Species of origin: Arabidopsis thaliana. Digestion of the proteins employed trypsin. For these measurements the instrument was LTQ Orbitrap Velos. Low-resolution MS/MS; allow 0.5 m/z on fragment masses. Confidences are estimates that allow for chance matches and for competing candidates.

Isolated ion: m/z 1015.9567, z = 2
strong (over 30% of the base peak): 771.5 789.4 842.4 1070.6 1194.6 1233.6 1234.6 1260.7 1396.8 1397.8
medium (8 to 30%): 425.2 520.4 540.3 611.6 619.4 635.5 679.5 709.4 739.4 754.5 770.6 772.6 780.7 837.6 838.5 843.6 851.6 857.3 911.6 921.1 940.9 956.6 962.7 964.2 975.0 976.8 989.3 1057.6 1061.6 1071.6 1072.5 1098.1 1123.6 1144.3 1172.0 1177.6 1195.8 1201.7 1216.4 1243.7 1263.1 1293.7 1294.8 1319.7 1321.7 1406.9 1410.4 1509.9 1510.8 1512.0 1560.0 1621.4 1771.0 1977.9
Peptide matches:
#1 GFAFVLYYNNAC(+57.02)ADYSR (high)
Mods: carbamidomethylation on C12; Monoisotopic mass: 2029.8992 Da; Precursor mass error: -0.2 ppm; Intensity explained: 48%; Cleavages seen: 10 of 16; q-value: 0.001; Observed mass: 2029.899 Da; Residues whose order the peaks leave open: G1-V5, Y15-R17
Interpreted peaks: 425.2 -> y(3)+ | 540.3 -> y(4)+ | 611.6 -> y(5)+ | 635.5 -> b(6)+ | 754.5 -> y(6)-NH3+ | 770.6 -> a(7)+ | 771.5 -> y(6)+ | 780.7 -> b(7)-H2O+ | 842.4 -> y(7)+ | 843.6 -> y(7)+ isotope | 956.6 -> y(8)+ | 1057.6 -> b(9)-H2O+ | 1070.6 -> y(9)+ | 1071.6 -> y(9)+ isotope | 1233.6 -> y(10)+ | 1234.6 -> y(10)+ isotope | 1243.7 -> b(11)-NH3+ | 1260.7 -> b(11)+ | 1396.8 -> y(11)+ | 1397.8 -> y(11)+ isotope | 1509.9 -> y(12)+ | 1510.8 -> y(12)+ isotope